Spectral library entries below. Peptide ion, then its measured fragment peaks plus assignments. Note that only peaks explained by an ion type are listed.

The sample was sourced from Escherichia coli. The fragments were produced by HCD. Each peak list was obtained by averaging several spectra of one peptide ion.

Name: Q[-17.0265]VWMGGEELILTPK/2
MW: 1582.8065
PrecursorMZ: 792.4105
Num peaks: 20
129.103 18 y1-H2O
130.087 10 y1-NH3
147.113 20 y1
159.092 100 imm(W)
183.113 7 a2
197.129 8 int. LT-H2O
215.139 8 int. LT
226.155 8 y2-H2O
244.166 53 y2
345.214 35 y3
369.191 11 a3
397.187 71 b3
440.289 8 y4-H2O
458.298 10 y4
528.230 10 b4
571.385 7 y5
585.248 11 b5
999.574 11 y9
1056.596 40 y10
1187.638 8 y11
ID confidence: 99%

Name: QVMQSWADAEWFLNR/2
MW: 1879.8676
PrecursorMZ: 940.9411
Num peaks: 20
120.081 49 imm(F)
159.092 21 imm(W)
175.119 23 y1
200.140 92 a2
210.124 37 b2-H2O
216.098 22 int. QS
228.134 74 b2
231.113 25 int. VM
260.106 41 int. MQ
342.148 34 b3-NH3
359.174 35 b3
549.318 30 y4
735.391 57 y5
864.435 27 y6
935.471 78 y7
1050.499 66 y8
1121.539 100 y9
1307.616 56 y10
1394.653 72 y11
1653.764 32 y13
ID confidence: 99%